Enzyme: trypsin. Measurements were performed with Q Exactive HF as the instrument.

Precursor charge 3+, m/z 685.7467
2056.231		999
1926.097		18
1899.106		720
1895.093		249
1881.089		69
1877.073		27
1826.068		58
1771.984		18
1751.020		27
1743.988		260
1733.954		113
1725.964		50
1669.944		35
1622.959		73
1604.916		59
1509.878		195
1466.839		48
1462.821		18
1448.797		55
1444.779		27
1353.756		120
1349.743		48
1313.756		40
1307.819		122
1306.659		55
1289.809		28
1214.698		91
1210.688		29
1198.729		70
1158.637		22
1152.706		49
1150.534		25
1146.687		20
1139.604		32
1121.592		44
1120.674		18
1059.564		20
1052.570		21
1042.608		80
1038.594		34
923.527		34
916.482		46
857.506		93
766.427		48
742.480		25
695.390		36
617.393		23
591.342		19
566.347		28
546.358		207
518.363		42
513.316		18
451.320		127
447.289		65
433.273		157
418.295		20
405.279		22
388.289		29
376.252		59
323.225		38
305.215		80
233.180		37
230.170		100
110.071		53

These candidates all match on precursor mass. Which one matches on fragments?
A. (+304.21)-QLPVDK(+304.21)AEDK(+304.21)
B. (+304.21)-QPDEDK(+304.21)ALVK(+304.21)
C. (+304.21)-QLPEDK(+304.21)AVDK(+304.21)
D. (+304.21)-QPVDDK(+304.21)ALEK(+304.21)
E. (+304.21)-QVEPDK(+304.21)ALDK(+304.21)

Select A ((+304.21)-QLPVDK(+304.21)AEDK(+304.21)).

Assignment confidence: 99%
Annotation: cleaved tag 305.215, a1 405.279, b1 433.273, y1 451.320, a2 518.363, b2 546.358, y2 566.347, y3 695.390, b4 742.480, y4 766.427, b5 857.506, y5 1198.729, b6 1289.809, y6 1313.756, y8 1509.878, b9 1604.916, y9 1622.959